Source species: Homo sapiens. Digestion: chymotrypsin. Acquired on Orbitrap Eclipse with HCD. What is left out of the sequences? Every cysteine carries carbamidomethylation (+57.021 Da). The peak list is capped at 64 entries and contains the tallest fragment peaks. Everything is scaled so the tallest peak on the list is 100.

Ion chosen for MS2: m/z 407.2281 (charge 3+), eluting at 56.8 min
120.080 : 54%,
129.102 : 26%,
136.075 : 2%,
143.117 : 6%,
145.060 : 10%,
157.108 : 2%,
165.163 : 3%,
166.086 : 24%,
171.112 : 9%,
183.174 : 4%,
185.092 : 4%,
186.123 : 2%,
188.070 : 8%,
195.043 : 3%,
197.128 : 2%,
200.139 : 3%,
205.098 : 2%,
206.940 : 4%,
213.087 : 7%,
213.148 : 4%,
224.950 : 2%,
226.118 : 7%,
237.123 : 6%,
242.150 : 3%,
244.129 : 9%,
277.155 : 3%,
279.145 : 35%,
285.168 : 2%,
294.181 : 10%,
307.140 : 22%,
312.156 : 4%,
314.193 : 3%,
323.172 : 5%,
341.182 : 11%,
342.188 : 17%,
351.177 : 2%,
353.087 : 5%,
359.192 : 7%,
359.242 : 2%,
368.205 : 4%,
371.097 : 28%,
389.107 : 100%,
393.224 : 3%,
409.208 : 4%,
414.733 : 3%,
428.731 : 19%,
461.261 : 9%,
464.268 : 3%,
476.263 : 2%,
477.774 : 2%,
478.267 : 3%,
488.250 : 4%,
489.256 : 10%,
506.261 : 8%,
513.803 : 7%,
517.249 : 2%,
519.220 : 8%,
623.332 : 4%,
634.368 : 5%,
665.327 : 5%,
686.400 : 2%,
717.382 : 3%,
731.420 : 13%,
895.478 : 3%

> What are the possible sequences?
RQGFPNRVVF, 99%

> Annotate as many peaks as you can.
mz,ion
120.080,immonium F
166.086,y1+
285.168,b2+
314.193,a3+
342.188,b3+
368.205,internal-PNR
428.731,b7++
461.261,a4+
478.267,b8++
489.256,b4+
634.368,y5+
731.420,y6+

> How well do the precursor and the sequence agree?
The calculated value is m/z 407.2280, and the resulting error is +0.2 ppm.

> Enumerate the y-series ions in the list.
y1, y5 and y6.

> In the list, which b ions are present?
b2, b3, b4, b7 and b8.